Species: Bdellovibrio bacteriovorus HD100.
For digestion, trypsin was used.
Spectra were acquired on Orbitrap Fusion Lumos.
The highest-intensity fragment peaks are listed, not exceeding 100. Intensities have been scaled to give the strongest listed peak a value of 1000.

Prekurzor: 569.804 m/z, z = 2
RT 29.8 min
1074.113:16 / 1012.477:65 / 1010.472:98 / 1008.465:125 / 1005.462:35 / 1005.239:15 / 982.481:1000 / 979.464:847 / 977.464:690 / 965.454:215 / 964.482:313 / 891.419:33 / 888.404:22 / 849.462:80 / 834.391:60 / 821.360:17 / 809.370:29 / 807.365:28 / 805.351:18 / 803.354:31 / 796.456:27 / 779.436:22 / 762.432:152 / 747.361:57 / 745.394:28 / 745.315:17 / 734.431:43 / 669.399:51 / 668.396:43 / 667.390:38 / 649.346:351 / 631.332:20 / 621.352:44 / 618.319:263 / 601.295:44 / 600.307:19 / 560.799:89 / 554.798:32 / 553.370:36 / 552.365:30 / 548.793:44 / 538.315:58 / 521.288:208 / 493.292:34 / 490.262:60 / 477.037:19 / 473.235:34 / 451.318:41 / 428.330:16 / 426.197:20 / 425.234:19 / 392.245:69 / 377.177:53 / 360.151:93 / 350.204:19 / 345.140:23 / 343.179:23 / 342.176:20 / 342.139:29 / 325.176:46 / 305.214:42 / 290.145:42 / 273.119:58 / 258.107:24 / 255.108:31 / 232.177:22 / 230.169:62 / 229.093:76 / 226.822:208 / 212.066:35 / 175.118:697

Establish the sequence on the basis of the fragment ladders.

Precursor m/z 569.804, charge 2+, neutral mass 1137.593 Da.

We read the y series from the C-terminus, starting from water plus a proton (19.018):
y1 175.118: +156.100 = R
y2 290.145: +115.027 = D
y3 377.177: +87.032 = S
y4 490.262: +113.085 = L/I
y5 618.319: +128.057 = Q
y6 747.361: +129.042 = E
Gap between the last y ion and the whole peptide (MH+): 391.24 = S with the terminal +304.21

With a proton (1.007) as the starting point, the b ladder from the N-terminus reads:
b1 392.245: +391.238 = S with the terminal +304.21
b2 521.288: +129.043 = E
b3 649.346: +128.058 = Q
b4 762.432: +113.086 = L/I
b5 849.462: +87.030 = S
b6 964.482: +115.020 = D
What remains between the final b ion and the whole peptide (MH+, less water)? 156.11 = R

With a calculated mass of 1137.595 Da, [+304.2071]-SEQLSDR is the matched peptide. Caveat: nothing in these steps tells L from I.

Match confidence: near certain, 99%
Peak identities: {"175.12": "y1", "290.15": "y2", "377.18": "y3", "490.26": "y4", "618.32": "y5", "747.36": "y6", "392.25": "b1", "521.29": "b2", "649.35": "b3", "762.43": "b4", "849.46": "b5", "964.48": "b6", "273.12": "y2-NH3", "360.15": "y3-NH3", "473.24": "y4-NH3", "600.31": "y5-H2O", "601.30": "y5-NH3", "631.33": "b3-H2O", "493.29": "a2", "621.35": "a3", "734.43": "a4", "560.80": "prec-H2O++", "305.21": "cleaved tag"}